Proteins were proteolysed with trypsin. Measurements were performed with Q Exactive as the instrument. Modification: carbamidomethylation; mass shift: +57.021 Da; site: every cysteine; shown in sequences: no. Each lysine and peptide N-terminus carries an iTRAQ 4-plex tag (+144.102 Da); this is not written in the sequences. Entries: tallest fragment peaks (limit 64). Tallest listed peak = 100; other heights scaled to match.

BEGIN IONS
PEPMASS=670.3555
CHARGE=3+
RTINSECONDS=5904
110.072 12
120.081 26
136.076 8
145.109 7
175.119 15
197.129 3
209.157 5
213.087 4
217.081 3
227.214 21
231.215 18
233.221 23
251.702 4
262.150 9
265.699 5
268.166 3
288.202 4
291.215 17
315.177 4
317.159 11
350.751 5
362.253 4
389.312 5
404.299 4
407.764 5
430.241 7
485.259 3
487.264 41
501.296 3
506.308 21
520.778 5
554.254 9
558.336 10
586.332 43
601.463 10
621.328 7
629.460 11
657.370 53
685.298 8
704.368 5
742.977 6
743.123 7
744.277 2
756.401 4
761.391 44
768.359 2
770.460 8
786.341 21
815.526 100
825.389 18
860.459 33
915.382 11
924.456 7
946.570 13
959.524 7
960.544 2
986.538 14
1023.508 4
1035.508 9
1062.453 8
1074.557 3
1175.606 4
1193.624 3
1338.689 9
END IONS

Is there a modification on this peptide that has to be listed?
Yes, it carries oxidation on M13.

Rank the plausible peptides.
GDLGVALTDVVGM(+15.99)DAFLR
Est. probability: 0.99

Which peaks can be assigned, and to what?
120.081 [Imm-F] | 145.109 [whole tag] | 175.119 [y(1)+] | 288.202 [y(2)+] | 317.159 [b(2)+] | 430.241 [b(3)+] | 487.264 [b(4)+] | 506.308 [y(4)+] | 558.336 [a(5)+] | 586.332 [b(5)+] | 621.328 [y(5)+] | 657.370 [b(6)+] | 704.368 [y(6)-CH4SO+] | 761.391 [y(7)-CH4SO+] | 768.359 [y(6)+] | 770.460 [b(7)+] | 825.389 [y(7)+] | 860.459 [y(8)-CH4SO+] | 924.456 [y(8)+] | 986.538 [b(9)+] | 1074.557 [y(10)-CH4SO+] | 1175.606 [y(11)-CH4SO+]
Probably co-isolated: KLVADMFETMYESR (3+, m/z 670.01): 262.150 [y(2)+] | 554.254 [y(4)+] | 629.460 [b(3)+] | 685.298 [y(5)+] | 786.341 [y(6)+] | 815.526 [b(5)+] | 915.382 [y(7)+] | 1062.453 [y(8)+]